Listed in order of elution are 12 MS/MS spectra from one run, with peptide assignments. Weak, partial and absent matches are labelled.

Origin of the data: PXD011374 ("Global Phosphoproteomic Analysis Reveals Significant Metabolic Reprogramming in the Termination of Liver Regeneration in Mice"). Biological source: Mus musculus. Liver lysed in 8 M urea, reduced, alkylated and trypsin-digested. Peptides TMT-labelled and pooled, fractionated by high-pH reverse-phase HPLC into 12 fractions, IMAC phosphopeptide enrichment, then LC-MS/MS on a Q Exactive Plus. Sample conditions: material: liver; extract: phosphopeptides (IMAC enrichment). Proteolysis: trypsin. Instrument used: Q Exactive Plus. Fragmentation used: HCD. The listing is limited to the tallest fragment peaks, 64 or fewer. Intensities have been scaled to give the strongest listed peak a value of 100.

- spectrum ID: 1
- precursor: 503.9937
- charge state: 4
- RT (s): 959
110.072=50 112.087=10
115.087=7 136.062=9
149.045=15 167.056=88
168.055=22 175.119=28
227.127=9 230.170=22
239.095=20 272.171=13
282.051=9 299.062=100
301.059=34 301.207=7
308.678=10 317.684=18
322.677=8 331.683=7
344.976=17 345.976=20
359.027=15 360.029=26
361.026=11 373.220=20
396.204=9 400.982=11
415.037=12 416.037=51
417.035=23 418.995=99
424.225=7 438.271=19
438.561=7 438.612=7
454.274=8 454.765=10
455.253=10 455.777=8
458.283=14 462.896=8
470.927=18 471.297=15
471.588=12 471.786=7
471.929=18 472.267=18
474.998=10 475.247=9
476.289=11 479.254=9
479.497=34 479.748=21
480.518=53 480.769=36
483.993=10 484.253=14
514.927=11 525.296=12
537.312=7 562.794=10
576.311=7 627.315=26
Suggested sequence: [TMT6plex]-AHSHEDASRPAAT[Phospho]PTR, probability 0.65 or [TMT6plex]-AHSHEDAS[Phospho]RPAATPTR, probability 0.25
Precursor neutral mass: 2011.946 Da
Ions assigned (top candidate):
- immonium H, 110.072
- immonium R-17, 112.087
- y1, 175.119
- whole tag, 230.170
- b1, 301.207
- b4-18^2+, 322.677
- b4^2+, 331.683
- y3, 373.220
- b5^2+, 396.204
- b2, 438.271
- p-98^4+, 479.497
- p-98^4+ 13C, 479.748
- b3, 525.296
- y11-98^2+, 562.794
- y12-98^2+, 627.315

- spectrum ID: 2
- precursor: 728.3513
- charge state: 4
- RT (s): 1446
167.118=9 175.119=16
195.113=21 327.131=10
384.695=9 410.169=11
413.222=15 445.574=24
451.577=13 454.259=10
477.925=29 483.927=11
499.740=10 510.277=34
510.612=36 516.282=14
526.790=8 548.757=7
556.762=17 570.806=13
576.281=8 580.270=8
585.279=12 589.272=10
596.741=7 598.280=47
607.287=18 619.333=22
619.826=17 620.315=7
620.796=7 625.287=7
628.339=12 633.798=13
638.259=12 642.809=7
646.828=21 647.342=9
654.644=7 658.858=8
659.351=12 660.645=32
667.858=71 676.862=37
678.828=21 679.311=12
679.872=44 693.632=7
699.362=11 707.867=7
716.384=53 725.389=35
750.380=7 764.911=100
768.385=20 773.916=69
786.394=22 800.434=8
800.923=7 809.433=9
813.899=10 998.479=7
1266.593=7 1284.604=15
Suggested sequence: [TMT6plex]-SHSGTSPDNTAPPPPPPRPQPS[Phospho]HSR, probability 0.50 or [TMT6plex]-SHSGTSPDNTAPPPPPPRPQPSHS[Phospho]R, probability 0.45
Precursor neutral mass: 2909.376 Da
Ions assigned (top candidate):
- PP-28 internal, 167.118
- y1, 175.119
- PP internal, 195.113
- PDN internal, 327.131
- b6-18^2+, 384.695
- b2, 454.259
- b8^2+, 499.740
- b9^2+, 556.762
- y10-98^2+, 570.806
- b10-18^2+, 598.280
- b10^2+, 607.287
- y11-98^2+, 619.333
- b11-18^2+, 633.798
- b11^2+, 642.809
- y12-98^2+, 667.858
- b5, 699.362
- y13-98^2+, 716.384
- y14-98^2+, 764.911
- b6-18, 768.385
- b6, 786.394
- y15-98^2+, 800.434
- y14^2+, 813.899
- b8, 998.479
- b11-18, 1266.593
- b11, 1284.604

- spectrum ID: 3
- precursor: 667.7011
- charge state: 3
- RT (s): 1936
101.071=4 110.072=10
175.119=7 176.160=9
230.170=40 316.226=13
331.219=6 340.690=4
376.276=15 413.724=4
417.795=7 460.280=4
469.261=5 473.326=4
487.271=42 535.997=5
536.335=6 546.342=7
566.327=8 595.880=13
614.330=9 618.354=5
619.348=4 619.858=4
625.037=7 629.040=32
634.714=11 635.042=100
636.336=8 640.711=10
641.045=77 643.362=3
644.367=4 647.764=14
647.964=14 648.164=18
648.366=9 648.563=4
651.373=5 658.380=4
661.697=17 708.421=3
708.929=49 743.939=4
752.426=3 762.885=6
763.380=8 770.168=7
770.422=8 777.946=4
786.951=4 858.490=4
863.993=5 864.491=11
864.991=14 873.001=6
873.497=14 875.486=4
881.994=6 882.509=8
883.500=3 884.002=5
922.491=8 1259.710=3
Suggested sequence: [TMT6plex]-TSS[Phospho]PEVQETK[TMT6plex]K[TMT6plex], probability 0.90 or [TMT6plex]-TS[Phospho]SPEVQETK[TMT6plex]K[TMT6plex], probability 0.05
Precursor error: +0.7 ppm
Precursor neutral mass: 2000.081 Da
Ions assigned (top candidate):
- immonium Q, 101.071
- whole tag, 230.170
- b1, 331.219
- y1, 376.276
- y3^2+, 417.795
- b3-98, 487.271
- y5^2+, 546.342
- y6^2+, 595.880
- p-98^3+, 635.042
- p-18^3+, 661.697
- y8^2+, 708.929
- y10-98^2+, 786.951

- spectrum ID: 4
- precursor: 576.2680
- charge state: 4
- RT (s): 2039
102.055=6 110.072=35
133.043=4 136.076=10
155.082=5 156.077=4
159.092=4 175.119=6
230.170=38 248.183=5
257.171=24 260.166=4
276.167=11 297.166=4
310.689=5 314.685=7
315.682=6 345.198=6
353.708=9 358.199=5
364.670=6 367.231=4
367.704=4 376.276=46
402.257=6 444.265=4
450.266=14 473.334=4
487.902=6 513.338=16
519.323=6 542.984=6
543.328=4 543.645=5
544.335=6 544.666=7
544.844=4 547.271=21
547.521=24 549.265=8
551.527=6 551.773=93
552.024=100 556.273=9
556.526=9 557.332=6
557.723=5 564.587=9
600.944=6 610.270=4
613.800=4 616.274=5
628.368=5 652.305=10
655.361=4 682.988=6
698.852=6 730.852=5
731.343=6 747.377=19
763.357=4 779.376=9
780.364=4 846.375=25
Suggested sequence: [TMT6plex]-DVC[Carbamidomethyl]SSYRHS[Phospho]WSDHK[TMT6plex], probability 0.60 or [TMT6plex]-DVC[Carbamidomethyl]S[Phospho]SYRHSWSDHK[TMT6plex], probability 0.20 or [TMT6plex]-DVC[Carbamidomethyl]SS[Phospho]YRHSWSDHK[TMT6plex], probability 0.15
Precursor neutral mass: 2301.043 Da
Ions assigned (top candidate):
- immonium H, 110.072
- immonium C(cam), 133.043
- immonium Y, 136.076
- immonium W, 159.092
- whole tag, 230.170
- y2^2+, 257.171
- y3^2+, 314.685
- b1, 345.198
- y4^2+, 358.199
- y1, 376.276
- b2, 444.265
- y2, 513.338
- b7^2+, 549.265
- p-98^4+, 551.773
- p-98^4+ 13C, 552.024
- y3, 628.368
- b9-98^2+, 652.305
- b12-98^2+, 846.375

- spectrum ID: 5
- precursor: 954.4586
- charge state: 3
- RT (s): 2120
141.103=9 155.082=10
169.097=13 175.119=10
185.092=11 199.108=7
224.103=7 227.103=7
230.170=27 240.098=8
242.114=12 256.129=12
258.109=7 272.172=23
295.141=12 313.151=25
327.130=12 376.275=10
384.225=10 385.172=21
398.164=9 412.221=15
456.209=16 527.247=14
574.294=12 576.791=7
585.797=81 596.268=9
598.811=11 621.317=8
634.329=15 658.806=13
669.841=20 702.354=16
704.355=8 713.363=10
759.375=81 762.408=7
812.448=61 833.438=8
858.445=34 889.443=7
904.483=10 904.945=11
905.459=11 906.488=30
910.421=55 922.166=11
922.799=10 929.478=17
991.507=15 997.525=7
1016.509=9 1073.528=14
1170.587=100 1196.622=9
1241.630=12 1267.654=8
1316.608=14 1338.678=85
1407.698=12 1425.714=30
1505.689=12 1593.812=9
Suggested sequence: [Acetyl]-ASGS[Phospho]AGK[TMT6plex]PTGEAASPAPGSAVGGASSQPR, probability 0.90 or [Acetyl]-AS[Phospho]GSAGK[TMT6plex]PTGEAASPAPGSAVGGASSQPR, probability 0.05
Precursor error: -0.5 ppm
Precursor neutral mass: 2860.354 Da
Ions assigned (top candidate):
- PA-28 internal, 141.103
- PG internal, 155.082
- PA internal, 169.097
- y1, 175.119
- SP internal, 185.092
- PT internal, 199.108
- PGS-18 internal, 224.103
- whole tag, 230.170
- b3-18, 240.098
- PGS internal, 242.114
- PTG internal, 256.129
- b3, 258.109
- y2, 272.172
- SQP-18 internal, 295.141
- SQP internal, 313.151
- b4-98, 327.130
- PTGE internal, 385.172
- b5-98, 398.164
- PGSAV internal, 412.221
- PTGEA internal, 456.209
- PTGEAA internal, 527.247
- y5, 574.294
- y13-18^2+, 576.791
- y13^2+, 585.797
- b11-98^2+, 598.811
- y14^2+, 621.317
- b12-98^2+, 634.329
- y15^2+, 669.841
- y7, 702.354
- y16-18^2+, 704.355
- y16^2+, 713.363
- y8, 759.375
- b7-98, 812.448
- y9, 858.445
- b7, 910.421
- y10, 929.478
- y11, 1016.509
- y12, 1073.528
- y13, 1170.587
- b11-98, 1196.622
- y14, 1241.630
- b12-98, 1267.654
- y15, 1338.678
- y16-18, 1407.698
- y16, 1425.714
- b14-18, 1505.689
- b16-98, 1593.812

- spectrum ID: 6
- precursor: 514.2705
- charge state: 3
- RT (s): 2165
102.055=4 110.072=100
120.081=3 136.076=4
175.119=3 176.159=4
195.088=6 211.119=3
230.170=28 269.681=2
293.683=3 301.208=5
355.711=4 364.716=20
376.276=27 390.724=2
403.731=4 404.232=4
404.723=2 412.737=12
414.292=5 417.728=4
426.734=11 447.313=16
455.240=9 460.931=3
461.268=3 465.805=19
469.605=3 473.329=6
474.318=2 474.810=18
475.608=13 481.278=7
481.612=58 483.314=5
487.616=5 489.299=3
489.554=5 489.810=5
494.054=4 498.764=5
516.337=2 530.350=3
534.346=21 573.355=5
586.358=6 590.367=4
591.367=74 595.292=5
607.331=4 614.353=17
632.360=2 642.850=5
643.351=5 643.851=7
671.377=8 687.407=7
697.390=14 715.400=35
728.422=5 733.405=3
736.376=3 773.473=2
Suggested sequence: [TMT6plex]-ALS[Phospho]MTHGSAK[TMT6plex], probability 0.95 or [TMT6plex]-ALSMT[Phospho]HGSAK[TMT6plex], probability 0.05
Precursor error: +0.7 ppm
Precursor neutral mass: 1539.790 Da
Ions assigned (top candidate):
- immonium H, 110.072
- HG internal, 195.088
- whole tag, 230.170
- b1, 301.208
- y5-18^2+, 355.711
- y5^2+, 364.716
- y1, 376.276
- b2, 414.292
- b6-98^2+, 426.734
- y2, 447.313
- b7-98^2+, 455.240
- p-98^3+, 481.612
- b3-98, 483.314
- b8-98^2+, 498.764
- y3-18, 516.337
- y3, 534.346
- y4-18, 573.355
- y4, 591.367
- b4-98, 614.353
- b5-98, 715.400
- y5, 728.422

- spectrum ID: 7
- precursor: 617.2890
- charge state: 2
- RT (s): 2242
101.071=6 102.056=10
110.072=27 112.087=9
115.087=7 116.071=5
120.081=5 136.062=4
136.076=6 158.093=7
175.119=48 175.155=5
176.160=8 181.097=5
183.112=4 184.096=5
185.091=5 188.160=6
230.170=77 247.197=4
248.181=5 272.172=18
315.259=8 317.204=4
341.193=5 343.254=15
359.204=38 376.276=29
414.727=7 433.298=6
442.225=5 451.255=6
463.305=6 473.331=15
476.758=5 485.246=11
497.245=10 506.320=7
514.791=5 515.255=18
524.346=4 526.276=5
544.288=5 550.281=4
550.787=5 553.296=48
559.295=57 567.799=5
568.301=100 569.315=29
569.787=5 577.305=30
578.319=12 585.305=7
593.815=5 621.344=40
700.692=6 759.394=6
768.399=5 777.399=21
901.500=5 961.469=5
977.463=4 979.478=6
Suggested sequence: [TMT6plex]-LYDSS[Phospho]PSR, probability 0.95
Precursor error: -0.5 ppm
Precursor neutral mass: 1232.563 Da
Ions assigned:
- immonium R-17, 112.087
- immonium Y, 136.076
- y1-17, 158.093
- y1, 175.119
- whole tag, 230.170
- a1, 315.259
- y3-18, 341.193
- b1, 343.254
- y3, 359.204
- b2, 506.320
- y5-98, 515.255
- p-98^2+, 568.301
- b3, 621.344
- b5-98, 777.399

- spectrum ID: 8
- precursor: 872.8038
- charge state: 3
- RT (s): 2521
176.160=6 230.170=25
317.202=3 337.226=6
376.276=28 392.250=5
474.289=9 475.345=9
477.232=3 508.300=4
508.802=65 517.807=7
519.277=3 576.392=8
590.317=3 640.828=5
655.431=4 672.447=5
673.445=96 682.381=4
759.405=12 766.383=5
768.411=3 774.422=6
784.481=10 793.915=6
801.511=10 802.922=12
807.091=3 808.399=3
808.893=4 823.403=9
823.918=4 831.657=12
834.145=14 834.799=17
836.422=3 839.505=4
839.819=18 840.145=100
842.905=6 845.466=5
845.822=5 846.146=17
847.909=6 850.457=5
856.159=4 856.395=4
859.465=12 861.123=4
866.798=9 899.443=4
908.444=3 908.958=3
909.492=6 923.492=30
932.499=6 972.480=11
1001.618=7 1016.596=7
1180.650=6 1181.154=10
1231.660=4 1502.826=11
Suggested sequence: [TMT6plex]-SC[Carbamidomethyl]IK[TMT6plex]S[Phospho]PSSTESLQPTVK[TMT6plex], probability 0.98
Precursor error: +1.7 ppm
Precursor neutral mass: 2615.390 Da
Ions assigned:
- whole tag, 230.170
- b1, 317.202
- y4^2+, 337.226
- y1, 376.276
- y5-18^2+, 392.250
- b4^2+, 474.289
- y2, 475.345
- b2, 477.232
- b5-98^2+, 508.802
- y3, 576.392
- b3, 590.317
- b7-18^2+, 640.828
- y4-18, 655.431
- y4, 673.445
- b10-98^2+, 759.405
- y5-17, 784.481
- b11-98^2+, 802.922
- b10^2+, 808.399
- b10^2+ 13C, 808.893
- p-98^3+, 840.145
- b11-18^2+, 842.905
- b12-98^2+, 859.465
- p-18^3+, 866.798
- b12-18^2+, 899.443
- b12^2+, 908.444
- b13-98^2+, 923.492
- b13^2+, 972.480
- y7, 1001.618
- b5-98, 1016.596
- y12, 1502.826

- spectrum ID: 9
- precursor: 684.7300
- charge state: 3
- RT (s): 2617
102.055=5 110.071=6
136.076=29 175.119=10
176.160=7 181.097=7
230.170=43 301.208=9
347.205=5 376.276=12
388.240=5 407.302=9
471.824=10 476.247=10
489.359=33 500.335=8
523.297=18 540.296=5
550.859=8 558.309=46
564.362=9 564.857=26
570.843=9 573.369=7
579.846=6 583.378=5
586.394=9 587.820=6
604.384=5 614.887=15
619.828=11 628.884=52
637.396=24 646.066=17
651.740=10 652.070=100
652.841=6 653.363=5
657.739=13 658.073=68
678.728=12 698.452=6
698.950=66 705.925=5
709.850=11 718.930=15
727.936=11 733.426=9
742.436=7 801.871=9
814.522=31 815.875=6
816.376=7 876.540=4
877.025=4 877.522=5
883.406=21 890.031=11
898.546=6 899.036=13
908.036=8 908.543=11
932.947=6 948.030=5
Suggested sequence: [TMT6plex]-ASTS[Phospho]PQK[TMT6plex]PLDLK[TMT6plex], probability 0.90 or [TMT6plex]-AST[Phospho]SPQK[TMT6plex]PLDLK[TMT6plex], probability 0.05
Precursor error: +2.2 ppm
Precursor neutral mass: 2051.168 Da
Ions assigned (top candidate):
- whole tag, 230.170
- b1, 301.208
- y1, 376.276
- b2, 388.240
- y2, 489.359
- b4-98, 558.309
- b7-98^2+, 570.843
- PQK[TMT6plex] internal, 583.378
- y6^2+, 586.394
- y3, 604.384
- b7^2+, 619.828
- p-98^3+, 652.070
- p-18^3+, 678.728
- y8^2+, 698.950
- b10-98^2+, 733.426
- y5, 814.522
- PQK[TMT6plex]PLD internal, 908.543

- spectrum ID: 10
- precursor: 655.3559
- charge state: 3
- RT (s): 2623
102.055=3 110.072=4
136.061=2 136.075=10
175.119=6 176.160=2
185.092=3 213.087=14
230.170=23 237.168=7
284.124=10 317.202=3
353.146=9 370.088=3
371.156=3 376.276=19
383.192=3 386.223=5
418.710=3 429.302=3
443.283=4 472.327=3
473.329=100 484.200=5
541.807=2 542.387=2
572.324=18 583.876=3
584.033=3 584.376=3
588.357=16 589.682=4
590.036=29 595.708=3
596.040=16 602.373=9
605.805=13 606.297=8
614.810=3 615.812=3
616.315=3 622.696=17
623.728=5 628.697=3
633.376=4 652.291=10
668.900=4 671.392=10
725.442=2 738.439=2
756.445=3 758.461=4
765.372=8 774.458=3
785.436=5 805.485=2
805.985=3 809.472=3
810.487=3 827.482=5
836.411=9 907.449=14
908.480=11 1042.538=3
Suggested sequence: [TMT6plex]-AAAEVNQEYGLDPK[TMT6plex] with an M+1 precursor, probability 0.90
Precursor neutral mass: 1963.046 Da (M+1 peak)
Ions assigned:
- immonium E, 102.055
- immonium Y, 136.075
- whole tag, 230.170
- y2^2+, 237.168
- y1, 376.276
- GLDP internal, 383.192
- b3, 443.283
- y2, 473.329
- b4, 572.324
- y3, 588.357
- b5, 671.392
- y5, 758.461
- b6, 785.436
- b8, 1042.538

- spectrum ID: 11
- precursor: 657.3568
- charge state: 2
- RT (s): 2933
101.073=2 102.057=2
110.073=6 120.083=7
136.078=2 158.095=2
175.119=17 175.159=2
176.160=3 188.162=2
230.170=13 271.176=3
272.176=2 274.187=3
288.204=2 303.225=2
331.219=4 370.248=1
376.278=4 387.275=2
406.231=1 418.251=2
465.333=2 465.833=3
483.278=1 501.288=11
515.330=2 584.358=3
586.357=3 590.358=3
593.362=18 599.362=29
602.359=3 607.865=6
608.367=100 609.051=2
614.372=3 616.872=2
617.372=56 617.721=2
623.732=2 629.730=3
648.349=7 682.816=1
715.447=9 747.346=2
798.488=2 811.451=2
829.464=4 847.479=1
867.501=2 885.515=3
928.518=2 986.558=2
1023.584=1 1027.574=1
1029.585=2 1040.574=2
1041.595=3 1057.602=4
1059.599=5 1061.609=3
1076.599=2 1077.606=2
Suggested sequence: [TMT6plex]-TST[Phospho]LSQVLR, probability 0.98
Precursor error: +2.7 ppm
Precursor neutral mass: 1312.699 Da
Ions assigned:
- y1-17, 158.095
- y1, 175.119
- whole tag, 230.170
- y2-17, 271.176
- y2, 288.204
- a1, 303.225
- b1, 331.219
- y3-17, 370.248
- y3, 387.275
- b2, 418.251
- b3-98, 501.288
- y4, 515.330
- y5-18, 584.358
- y5, 602.359
- p-98^2+, 608.367
- b4-98, 614.372
- p-18^2+, 648.349
- y6, 715.447
- y7-98, 798.488
- b6-98, 829.464
- y8-98, 885.515

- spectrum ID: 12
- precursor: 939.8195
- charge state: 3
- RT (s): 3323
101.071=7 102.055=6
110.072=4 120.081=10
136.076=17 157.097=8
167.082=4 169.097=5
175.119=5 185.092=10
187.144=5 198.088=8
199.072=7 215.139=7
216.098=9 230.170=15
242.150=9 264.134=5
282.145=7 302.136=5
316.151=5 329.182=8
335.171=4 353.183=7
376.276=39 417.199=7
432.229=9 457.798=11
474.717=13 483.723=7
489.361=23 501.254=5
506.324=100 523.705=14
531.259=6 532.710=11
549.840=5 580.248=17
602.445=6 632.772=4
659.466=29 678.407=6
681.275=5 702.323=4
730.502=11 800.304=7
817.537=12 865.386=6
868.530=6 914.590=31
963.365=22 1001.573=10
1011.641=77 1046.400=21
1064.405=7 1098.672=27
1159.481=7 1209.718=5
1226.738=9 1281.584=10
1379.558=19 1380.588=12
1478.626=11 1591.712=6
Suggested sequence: [TMT6plex]-SDS[Phospho]SGGYTLSDVIQSPPSAGLLK[TMT6plex], probability 0.65 or [TMT6plex]-SDSS[Phospho]GGYTLSDVIQSPPSAGLLK[TMT6plex], probability 0.35
Precursor neutral mass: 2816.437 Da
Ions assigned (top candidate):
- immonium Q, 101.071
- immonium Y, 136.076
- SP-28 internal, 157.097
- SP-18 internal, 167.082
- SP internal, 185.092
- TL-28 internal, 187.144
- QS-18 internal, 198.088
- TL internal, 215.139
- QS internal, 216.098
- whole tag, 230.170
- IQ internal, 242.150
- SPP-18 internal, 264.134
- SPP internal, 282.145
- SDV internal, 302.136
- LSD internal, 316.151
- IQS internal, 329.182
- PPSA internal, 353.183
- y1, 376.276
- TLSD internal, 417.199
- b2, 432.229
- y7^2+, 457.798
- y2, 489.361
- b3-98, 501.254
- y8^2+, 506.324
- y9^2+, 549.840
- y3, 602.445
- y4, 659.466
- b6-98, 702.323
- y5, 730.502
- b6, 800.304
- y6, 817.537
- b7-98, 865.386
- y7, 914.590
- b7, 963.365
- y8, 1011.641
- b8-18, 1046.400
- b8, 1064.405
- y9, 1098.672
- b9-18, 1159.481
- y10, 1226.738
- b11-98, 1281.584
- b11, 1379.558
- b12, 1478.626
- b13, 1591.712